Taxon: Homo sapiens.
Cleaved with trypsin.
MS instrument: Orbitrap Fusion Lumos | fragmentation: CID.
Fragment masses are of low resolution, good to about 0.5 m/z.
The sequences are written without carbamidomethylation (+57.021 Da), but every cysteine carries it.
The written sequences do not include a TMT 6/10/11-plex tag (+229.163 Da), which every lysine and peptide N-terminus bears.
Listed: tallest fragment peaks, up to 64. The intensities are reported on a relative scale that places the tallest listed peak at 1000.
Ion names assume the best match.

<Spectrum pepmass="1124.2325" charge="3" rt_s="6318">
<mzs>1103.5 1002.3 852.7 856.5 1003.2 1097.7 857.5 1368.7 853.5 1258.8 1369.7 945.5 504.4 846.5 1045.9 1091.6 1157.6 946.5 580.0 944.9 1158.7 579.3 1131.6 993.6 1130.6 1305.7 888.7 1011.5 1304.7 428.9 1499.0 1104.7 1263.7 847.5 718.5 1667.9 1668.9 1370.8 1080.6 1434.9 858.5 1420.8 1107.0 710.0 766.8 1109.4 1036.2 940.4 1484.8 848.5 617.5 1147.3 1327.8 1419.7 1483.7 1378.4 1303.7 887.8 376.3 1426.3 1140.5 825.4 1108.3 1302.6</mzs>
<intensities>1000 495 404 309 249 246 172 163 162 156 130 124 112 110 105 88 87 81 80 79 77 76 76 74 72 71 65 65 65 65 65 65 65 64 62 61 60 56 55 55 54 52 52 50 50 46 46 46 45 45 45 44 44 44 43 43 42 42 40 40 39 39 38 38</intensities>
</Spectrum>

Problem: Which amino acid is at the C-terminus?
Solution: K = lysine.

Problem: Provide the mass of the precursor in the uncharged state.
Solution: It is 3369.676 Da, since (m/z − 1.00728) × 3 gives that value.

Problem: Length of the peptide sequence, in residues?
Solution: 26 residues.

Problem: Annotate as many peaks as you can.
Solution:
| m/z | ion |
|---|---|
| 376.3 | y1 |
| 504.4 | y2 |
| 617.5 | y3 |
| 718.5 | y4 |
| 846.5 | y5 |
| 993.6 | y6 |
| 1080.6 | y7 |
| 1368.7 | y10 |
| 1483.7 | y11 |
| 1667.9 | y13 |
| 856.5 | b5 |
| 428.9 | b5++ |
| 1157.6 | b8 |
| 579.3 | b8++ |
| 1304.7 | b9 |
| 710.0 | b10++ |
| 852.7 | b13++ |
| 1002.3 | b16++ |
| 1045.9 | b17++ |
| 825.4 | y13-H2O++ |
| 1140.5 | b8-NH3 |
| 847.5 | y5 M+1 |
| 857.5 | b5 M+1 |
| 1158.7 | b8 M+1 |
| 1369.7 | y10 M+1 |
| 1668.9 | y13 M+1 |

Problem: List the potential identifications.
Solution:
- RLLEDGEDFNLGDALDSSNSM[+15.9949]QTIQK (confidence 0.99)

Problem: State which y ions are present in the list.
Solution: y1, y2, y3, y4, y5, y6, y7, y10, y11 and y13.

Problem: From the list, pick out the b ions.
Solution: b5, b8, b9, b10, b13, b16 and b17.